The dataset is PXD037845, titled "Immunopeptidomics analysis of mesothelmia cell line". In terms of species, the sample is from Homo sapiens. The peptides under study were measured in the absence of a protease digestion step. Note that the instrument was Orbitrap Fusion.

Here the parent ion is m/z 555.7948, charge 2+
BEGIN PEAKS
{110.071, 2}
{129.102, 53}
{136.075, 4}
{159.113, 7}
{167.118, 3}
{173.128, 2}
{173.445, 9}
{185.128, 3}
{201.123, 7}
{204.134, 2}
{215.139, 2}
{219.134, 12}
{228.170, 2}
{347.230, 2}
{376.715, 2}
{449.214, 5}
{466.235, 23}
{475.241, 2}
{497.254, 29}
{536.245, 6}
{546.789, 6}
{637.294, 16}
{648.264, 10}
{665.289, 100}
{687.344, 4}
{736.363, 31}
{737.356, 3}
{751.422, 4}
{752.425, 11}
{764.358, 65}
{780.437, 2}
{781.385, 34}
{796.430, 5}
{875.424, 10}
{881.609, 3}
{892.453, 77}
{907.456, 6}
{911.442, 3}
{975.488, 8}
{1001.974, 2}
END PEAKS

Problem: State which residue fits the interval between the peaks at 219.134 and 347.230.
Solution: The observed gap, 128.096, agrees with the residue mass of lysine (K), 128.095.

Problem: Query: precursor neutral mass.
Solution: 1109.575 Da, found by subtracting 1.00728 from the m/z and multiplying the difference by 2.

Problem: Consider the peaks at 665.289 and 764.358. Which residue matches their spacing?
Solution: The spacing of 99.069 matches valine (V), whose residue mass is 99.068.

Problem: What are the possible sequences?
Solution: {"REYSEVKTV": 0.99}

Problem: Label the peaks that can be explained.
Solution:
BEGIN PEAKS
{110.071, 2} ?
{129.102, 53} ?
{136.075, 4} immonium Y
{159.113, 7} ?
{167.118, 3} ?
{173.128, 2} ?
{173.445, 9} ?
{185.128, 3} ?
{201.123, 7} y2-H2O
{204.134, 2} ?
{215.139, 2} y4-NH3²⁺
{219.134, 12} y2
{228.170, 2} internal VK
{347.230, 2} y3
{376.715, 2} ?
{449.214, 5} b3
{466.235, 23} ?
{475.241, 2} ?
{497.254, 29} b8²⁺
{536.245, 6} b4
{546.789, 6} parent-H2O²⁺
{637.294, 16} a5
{648.264, 10} b5-NH3
{665.289, 100} b5
{687.344, 4} ?
{736.363, 31} a6
{737.356, 3} ?
{751.422, 4} ?
{752.425, 11} ?
{764.358, 65} b6
{780.437, 2} ?
{781.385, 34} ?
{796.430, 5} ?
{875.424, 10} b7-NH3
{881.609, 3} ?
{892.453, 77} b7
{907.456, 6} ?
{911.442, 3} ?
{975.488, 8} b8-H2O
{1001.974, 2} ?
END PEAKS

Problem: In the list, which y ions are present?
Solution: y2 and y3.

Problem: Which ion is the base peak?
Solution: The peak at m/z 665.289 belongs to b5, i.e. the first 5 residues (REYSE), charge 1+.

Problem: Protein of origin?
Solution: Retinal dehydrogenase 2 (ALDH1A2, O94788), residues 501 to 509.